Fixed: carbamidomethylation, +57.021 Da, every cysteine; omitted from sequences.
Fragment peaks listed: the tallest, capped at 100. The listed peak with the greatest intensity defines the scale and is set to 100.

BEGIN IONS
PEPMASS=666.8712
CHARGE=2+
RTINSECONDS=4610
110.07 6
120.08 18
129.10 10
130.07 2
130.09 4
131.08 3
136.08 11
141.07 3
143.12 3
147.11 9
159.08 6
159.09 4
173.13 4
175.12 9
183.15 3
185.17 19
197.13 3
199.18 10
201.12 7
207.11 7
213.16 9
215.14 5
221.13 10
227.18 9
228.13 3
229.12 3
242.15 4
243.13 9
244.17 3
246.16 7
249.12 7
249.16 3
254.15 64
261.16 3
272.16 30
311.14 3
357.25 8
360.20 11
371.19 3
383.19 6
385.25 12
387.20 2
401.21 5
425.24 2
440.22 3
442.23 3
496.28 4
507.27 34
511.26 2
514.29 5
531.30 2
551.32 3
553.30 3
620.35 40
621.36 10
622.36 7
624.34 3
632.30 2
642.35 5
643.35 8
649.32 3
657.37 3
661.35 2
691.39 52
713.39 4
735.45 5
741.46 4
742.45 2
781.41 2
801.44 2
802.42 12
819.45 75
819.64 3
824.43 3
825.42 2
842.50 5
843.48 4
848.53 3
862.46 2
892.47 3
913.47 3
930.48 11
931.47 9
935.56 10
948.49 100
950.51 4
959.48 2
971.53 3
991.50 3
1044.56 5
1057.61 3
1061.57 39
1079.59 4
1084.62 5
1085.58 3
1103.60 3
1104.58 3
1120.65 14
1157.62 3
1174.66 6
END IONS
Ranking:
* ASLLEQALFNAR	high
Chemical formula: C59H97N17O18
Calculated mass: 1331.7197 Da
Share of listed intensity explained: 69%
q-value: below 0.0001
Protein: Microtubule-actin cross-linking factor 1, isoforms 6/7 (Macf1, Q69ZZ9)
Neutral mass: 1331.728 Da
Order taken from the database: A1-S2
Annotated peaks: imm F (120.08), a2 (131.08), b2-18 (141.07), b2 (159.08), internal-SL-28 (173.13), y1 (175.12), internal-LL-28 (199.18), internal-SL (201.12), internal-LE-28 (215.14), internal-LL (227.18), internal-LE (243.13), a3 (244.17), y2 (246.16), b3-18 (254.15), internal-LF (261.16), b3 (272.16), a4 (357.25), y3 (360.20), internal-LEQ (371.19), b4 (385.25), internal-LEQA (442.23), b5-18 (496.28), y4 (507.27), b5 (514.29), y5 (620.35), b6-18 (624.34), b6 (642.35), y6 (691.39), b7 (713.39), y7-17 (802.42), y7 (819.45), y8-18 (930.48), y8-17 (931.47), y8 (948.49), y9-17 (1044.56), y9 (1061.57), y10 (1174.66)
Likely co-fragmented peptide: LVGQSIIAYLQK/2 at m/z 666.90, with y1 (147.11), b2 (213.16), y4 (551.32), y5 (622.36), y6 (735.45), y7 (848.53), y8 (935.56)

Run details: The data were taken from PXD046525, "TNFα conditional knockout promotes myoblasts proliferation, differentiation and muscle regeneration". Source organism: Mus musculus. Conditions of this sample: material: primary myoblasts; genotype: floxed control (Tnf flox); time: 2 days differentiation; extract: cytoplasmic protein fraction. The enzyme used for digestion was trypsin. The instrument was Orbitrap Exploris 480, and the fragmentation method was HCD.